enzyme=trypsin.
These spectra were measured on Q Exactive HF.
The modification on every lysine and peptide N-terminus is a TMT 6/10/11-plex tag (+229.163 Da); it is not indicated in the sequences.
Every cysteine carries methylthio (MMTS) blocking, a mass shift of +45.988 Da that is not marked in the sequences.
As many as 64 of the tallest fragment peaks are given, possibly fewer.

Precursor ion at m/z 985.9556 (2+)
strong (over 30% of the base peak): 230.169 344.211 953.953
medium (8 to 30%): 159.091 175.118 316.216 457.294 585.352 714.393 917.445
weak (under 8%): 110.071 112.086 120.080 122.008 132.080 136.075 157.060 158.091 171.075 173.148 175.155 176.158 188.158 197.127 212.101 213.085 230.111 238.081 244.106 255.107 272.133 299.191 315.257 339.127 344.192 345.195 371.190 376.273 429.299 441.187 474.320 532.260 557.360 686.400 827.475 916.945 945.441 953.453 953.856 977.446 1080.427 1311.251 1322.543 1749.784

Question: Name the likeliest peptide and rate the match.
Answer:
* NIQEICM(ox)SQTGWNR: 99%

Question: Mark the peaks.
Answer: 953.953 is precursor-CH4SO(2+), 230.169 is intact tag, 344.211 is b1, 714.393 is b4, 159.091 is Imm-W, 457.294 is b2, 316.216 is a1, 585.352 is b3, 175.118 is y1, 429.299 is a2, 686.400 is a4, 1080.427 is y9-CH4SO, 272.133 is y2-NH3, 977.446 is precursor-NH3(2+), 827.475 is b5, 158.091 is y1-NH3, 112.086 is Imm-R-NH3, 532.260 is y4, 371.190 is internal-IQE, 557.360 is a3

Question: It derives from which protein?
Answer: Glucose-6-phosphate 1-dehydrogenase (G6pdx, P05370, Rattus norvegicus), residues 153 to 166.

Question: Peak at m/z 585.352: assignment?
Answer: mz=585.352; ion=b3; description=the first 3 residues (NIQ), charge 1+